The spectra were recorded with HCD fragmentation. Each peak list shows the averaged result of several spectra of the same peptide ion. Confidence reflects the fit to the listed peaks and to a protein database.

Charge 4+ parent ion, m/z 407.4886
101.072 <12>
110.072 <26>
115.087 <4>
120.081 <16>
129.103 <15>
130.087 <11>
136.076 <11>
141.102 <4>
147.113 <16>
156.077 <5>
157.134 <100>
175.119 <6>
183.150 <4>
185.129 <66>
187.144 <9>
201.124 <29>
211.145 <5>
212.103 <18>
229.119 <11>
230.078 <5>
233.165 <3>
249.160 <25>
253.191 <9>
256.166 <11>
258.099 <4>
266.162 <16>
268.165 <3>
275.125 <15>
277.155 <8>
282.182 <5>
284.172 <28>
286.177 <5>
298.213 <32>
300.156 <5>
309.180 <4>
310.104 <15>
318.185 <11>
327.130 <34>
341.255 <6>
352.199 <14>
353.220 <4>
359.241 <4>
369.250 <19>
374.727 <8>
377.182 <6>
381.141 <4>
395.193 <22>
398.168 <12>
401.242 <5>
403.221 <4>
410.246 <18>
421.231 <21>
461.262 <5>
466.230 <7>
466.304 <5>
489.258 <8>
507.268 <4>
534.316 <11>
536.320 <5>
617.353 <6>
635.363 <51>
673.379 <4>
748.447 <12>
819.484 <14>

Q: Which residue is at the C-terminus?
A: K, lysine.

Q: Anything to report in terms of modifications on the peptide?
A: Negative.

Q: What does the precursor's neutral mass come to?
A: 1625.925 Da. Working: subtract the proton mass 1.00728 from the m/z, then multiply by 4.

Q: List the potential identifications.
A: IAIAPNDIAITLHHK
Probability correct: 0.99

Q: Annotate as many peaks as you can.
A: 147.11 = y1 | 284.17 = y2 | 421.23 = y3 | 534.32 = y4 | 635.36 = y5 | 318.19 = y5^2+ | 748.45 = y6 | 374.73 = y6^2+ | 819.48 = y7 | 410.25 = y7^2+ | 185.13 = b2 | 298.21 = b3 | 369.25 = b4 | 466.30 = b5 | 129.10 = y1-18 | 130.09 = y1-17 | 266.16 = y2-18 | 403.22 = y3-18 | 617.35 = y5-18 | 309.18 = y5-18^2+ | 401.24 = y7-18^2+ | 157.13 = a2 | 341.26 = a4 | 201.12 = internal DI-28 | 212.10 = internal PN | 229.12 = internal DI | 230.08 = internal ND | 256.17 = internal AIA | 268.17 = internal AIT-18 | 275.13 = internal HH | 282.18 = internal IAP | 286.18 = internal AIT | 300.16 = internal DIA | 327.13 = internal PND | 352.20 = internal TLH | 353.22 = internal AIAP | 398.17 = internal APND | 489.26 = internal TLHH | 110.07 = imm(H)

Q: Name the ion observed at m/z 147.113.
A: The identity of the m/z 147.113 peak is y1: the last residue (K), charge 1+.

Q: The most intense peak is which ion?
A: At m/z 157.134 the ion is a2, which denotes the first 2 residues (IA), charge 1+, minus CO.

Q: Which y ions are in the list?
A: y1, y2, y3, y4, y5, y6 and y7.

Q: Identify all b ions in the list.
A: b2, b3, b4 and b5.